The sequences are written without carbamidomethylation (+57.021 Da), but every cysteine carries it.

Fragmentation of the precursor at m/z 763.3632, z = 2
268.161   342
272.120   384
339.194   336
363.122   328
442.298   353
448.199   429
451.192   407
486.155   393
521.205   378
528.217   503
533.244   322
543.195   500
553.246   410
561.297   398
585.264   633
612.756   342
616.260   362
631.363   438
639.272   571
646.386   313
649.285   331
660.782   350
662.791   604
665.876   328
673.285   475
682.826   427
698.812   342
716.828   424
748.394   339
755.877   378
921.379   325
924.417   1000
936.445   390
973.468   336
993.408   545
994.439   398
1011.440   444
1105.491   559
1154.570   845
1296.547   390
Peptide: EGANPGFHEAIGDVL, tentative, 55%
Observed mass: 1524.712 Da
Fragment ions: {"1154.570": "y11", "639.272": "b13-H2O^2", "1105.491": "b11-H2O", "993.408": "b10-NH3", "673.285": "b7", "553.246": "b11-H2O^2", "451.192": "b5-H2O", "921.379": "b9-H2O"}

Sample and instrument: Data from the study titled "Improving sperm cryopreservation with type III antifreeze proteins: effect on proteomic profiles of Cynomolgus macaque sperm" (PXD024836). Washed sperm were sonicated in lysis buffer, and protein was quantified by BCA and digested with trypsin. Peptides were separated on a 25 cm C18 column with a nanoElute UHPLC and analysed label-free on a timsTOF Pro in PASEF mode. Recorded for this sample: organism: Macaca fascicularis; material: sperm. Cleavage enzyme: trypsin. The mass spectrometer used for acquisition was timsTOF Pro.